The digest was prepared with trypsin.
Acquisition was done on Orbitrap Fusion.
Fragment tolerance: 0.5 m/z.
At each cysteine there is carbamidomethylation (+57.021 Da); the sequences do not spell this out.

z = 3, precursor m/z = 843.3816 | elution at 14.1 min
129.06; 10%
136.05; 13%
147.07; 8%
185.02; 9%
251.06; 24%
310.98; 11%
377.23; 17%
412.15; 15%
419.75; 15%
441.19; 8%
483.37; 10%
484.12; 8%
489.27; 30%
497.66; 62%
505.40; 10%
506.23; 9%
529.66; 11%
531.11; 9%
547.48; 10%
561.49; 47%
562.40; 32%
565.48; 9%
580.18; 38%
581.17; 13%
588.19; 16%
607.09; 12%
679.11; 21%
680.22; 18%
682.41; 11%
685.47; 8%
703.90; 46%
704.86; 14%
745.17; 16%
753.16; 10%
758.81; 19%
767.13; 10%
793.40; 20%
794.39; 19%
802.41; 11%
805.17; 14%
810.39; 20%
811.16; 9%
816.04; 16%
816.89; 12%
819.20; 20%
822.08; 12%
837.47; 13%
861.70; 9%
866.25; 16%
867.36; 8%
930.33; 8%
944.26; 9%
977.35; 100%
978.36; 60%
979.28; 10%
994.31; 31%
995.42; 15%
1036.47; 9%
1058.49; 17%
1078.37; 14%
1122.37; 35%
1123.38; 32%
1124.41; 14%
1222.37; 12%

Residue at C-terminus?
R, that is, arginine.

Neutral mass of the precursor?
First m/z − 1.00728, then × 3: 2527.123 Da.

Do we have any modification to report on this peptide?
Yes, report acetylation on the N-terminus and oxidation on M6.

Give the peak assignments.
{"b2": 251.06, "b6++": 377.23, "y10++": 489.27, "b8++": 497.66, "b9++": 561.49, "y6": 580.18, "y6 13C": 581.17, "b5-H2O": 588.19, "y7": 679.11, "b12++": 682.41, "y15++": 703.90, "b6": 753.16, "y8": 793.40, "prec-H2O+++": 837.47, "b7": 866.25, "b7 13C": 867.36, "y10": 977.35, "y10 13C": 978.36, "b8": 994.31, "b8 13C": 995.42, "y11": 1078.37, "b9": 1122.37, "y13": 1222.37}

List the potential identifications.
(+42.01)-AHMSHM(+15.99)LQQPSGSTPSNVGSSSSR
Probability: 0.85
Also possible: (+42.01)-AHM(+15.99)SHMLQQPSGSTPSNVGSSSSR 0.10
The fragments leave the site open.

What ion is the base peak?
The peak at m/z 977.35 is assigned to y10, which represents the last 10 residues (PSNVGSSSSR), charge 1+.

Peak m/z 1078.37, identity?
Ion y11 is the peak at m/z 1078.37: the last 11 residues (TPSNVGSSSSR), charge 1+.

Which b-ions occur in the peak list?
b2, b6, b7, b8, b9 and b12.